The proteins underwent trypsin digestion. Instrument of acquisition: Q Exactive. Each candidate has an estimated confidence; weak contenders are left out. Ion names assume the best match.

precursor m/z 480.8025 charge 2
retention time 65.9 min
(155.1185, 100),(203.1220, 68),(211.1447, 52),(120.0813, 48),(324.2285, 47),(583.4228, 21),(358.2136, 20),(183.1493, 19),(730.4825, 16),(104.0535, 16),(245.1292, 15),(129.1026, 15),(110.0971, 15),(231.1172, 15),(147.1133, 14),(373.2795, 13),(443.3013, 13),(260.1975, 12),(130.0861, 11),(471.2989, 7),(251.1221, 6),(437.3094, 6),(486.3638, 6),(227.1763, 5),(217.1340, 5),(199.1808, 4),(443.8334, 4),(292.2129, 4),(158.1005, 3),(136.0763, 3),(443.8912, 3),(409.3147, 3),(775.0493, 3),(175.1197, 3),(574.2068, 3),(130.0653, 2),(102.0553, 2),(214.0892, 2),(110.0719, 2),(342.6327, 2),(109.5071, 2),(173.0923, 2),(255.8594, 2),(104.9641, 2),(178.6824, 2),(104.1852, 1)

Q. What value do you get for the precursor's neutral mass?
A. 959.590 Da, which is the difference m/z − 1.00728 multiplied by 2.

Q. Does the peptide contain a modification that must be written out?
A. No, there is none to report.

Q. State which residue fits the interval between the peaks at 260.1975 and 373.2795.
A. The residue matching the gap of 113.0820 is leucine or isoleucine (L/I), residue mass 113.0841.

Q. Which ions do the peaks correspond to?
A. y1 at 147.1133; y2 at 260.1975; y3 at 373.2795; y4 at 486.3638; y5 at 583.4228; y5 2+ at 292.2129; y6 at 730.4825; b2 at 231.1172; y1-H2O at 129.1026; y1-NH3 at 130.0861; a2 at 203.1220; internal PLL at 324.2285; internal FPL at 358.2136; internal FPLL at 471.2989; imm(M) at 104.0535; imm(F) at 120.0813

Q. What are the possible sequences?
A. VMFPLLLK (confidence 99%)

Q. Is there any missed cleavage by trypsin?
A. It has none.

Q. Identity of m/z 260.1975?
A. The ion y2 accounts for m/z 260.1975: the last 2 residues (LK), charge 1+.